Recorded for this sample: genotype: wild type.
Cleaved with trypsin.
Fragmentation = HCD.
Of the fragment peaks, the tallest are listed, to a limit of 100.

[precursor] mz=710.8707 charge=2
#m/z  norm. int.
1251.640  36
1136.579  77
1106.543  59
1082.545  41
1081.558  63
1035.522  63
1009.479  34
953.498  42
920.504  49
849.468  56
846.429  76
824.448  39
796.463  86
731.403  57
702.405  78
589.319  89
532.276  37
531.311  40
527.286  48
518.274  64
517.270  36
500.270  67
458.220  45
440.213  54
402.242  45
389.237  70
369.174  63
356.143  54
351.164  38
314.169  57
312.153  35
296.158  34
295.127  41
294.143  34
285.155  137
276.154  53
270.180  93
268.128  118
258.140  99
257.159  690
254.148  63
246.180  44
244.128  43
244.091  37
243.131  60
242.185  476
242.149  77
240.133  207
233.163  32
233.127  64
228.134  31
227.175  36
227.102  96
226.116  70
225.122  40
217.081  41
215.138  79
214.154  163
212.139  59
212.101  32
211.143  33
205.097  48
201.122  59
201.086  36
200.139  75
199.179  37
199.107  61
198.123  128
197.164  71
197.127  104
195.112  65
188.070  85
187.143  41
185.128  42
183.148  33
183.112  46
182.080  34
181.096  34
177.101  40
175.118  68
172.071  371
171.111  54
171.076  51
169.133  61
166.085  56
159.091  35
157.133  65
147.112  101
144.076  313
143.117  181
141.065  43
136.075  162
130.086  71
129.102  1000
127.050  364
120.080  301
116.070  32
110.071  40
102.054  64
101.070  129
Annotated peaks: E immonium = 102.054; F immonium = 120.080; y1-H2O = 129.102; y1-NH3 = 130.086; a1 = 144.076; y1 = 147.112; b1 = 172.071; a2 = 257.159; y2-H2O = 258.140; b2-NH3 = 268.128; y2 = 276.154; b2 = 285.155; int(LAE-H2O) = 296.158; int(LAE) = 314.169; b3-NH3 = 369.174; y3 = 389.237; y4-H2O = 500.270; y4 = 518.274; y5 = 589.319; y6 = 702.405; y7 = 849.468; y8 = 920.504; y9 = 1035.522; y10 = 1136.579
Leading candidate: [+57.0215]-NLTDAFLAEIEK [90%]
Molecular formula: C63H101N15O22
Precursor error: +1.6 ppm
Share of listed intensity explained: 44%
Cleavages seen: 11 of 11